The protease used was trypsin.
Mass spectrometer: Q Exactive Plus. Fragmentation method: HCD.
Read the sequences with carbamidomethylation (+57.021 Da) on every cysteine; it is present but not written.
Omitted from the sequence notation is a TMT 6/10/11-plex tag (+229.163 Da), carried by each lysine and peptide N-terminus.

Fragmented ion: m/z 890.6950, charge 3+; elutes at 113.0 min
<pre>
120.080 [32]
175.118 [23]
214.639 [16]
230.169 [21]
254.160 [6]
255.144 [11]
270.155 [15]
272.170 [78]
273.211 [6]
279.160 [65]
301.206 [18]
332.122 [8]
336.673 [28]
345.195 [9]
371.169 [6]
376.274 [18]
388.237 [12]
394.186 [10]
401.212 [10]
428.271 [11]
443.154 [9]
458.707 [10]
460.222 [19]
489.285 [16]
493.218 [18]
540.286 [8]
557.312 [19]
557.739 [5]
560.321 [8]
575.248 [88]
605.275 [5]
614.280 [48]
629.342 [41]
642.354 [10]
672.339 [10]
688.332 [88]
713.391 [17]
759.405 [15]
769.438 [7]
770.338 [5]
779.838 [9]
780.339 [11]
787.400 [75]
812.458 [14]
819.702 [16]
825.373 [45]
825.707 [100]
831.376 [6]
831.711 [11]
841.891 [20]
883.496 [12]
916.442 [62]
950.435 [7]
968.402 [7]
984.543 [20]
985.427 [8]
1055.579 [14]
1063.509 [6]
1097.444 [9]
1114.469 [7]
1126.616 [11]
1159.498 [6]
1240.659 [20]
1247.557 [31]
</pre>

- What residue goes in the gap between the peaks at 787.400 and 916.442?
  The peaks are 129.042 apart, matching glutamate (E) with residue mass 129.043.

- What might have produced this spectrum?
    DDDLVEFS(+79.97)DLES(+79.97)EDDERPR - secure, 99%

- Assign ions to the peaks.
  175.118 -> y1; 272.170 -> y2; 428.271 -> y3; 214.639 -> y3²⁺; 557.312 -> y4; 279.160 -> y4²⁺; 672.339 -> y5; 336.673 -> y5²⁺; 394.186 -> y6²⁺; 458.707 -> y7²⁺; 345.195 -> b1; 460.222 -> b2; 575.248 -> b3; 688.332 -> b4; 787.400 -> b5; 916.442 -> b6; 1063.509 -> b7; 254.160 -> y2-H2O; 255.144 -> y2-NH3; 540.286 -> y4-NH3; 270.155 -> y4-H2O²⁺; 770.338 -> y6-NH3; 985.427 -> y8-H3PO4; 493.218 -> y8-H3PO4²⁺; 1114.469 -> y9-H3PO4; 557.739 -> y9-H3PO4²⁺; 614.280 -> y10-H3PO4²⁺; 1247.557 -> b9-H3PO4; 759.405 -> a5; 120.080 -> imm(F); 230.169 -> cleaved tag

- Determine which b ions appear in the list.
  b1, b2, b3, b4, b5, b6 and b7.

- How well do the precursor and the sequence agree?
  theoretical_mz=890.6947; error=+0.4 ppm.

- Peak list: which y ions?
  y1, y2, y3, y4, y5, y6 and y7.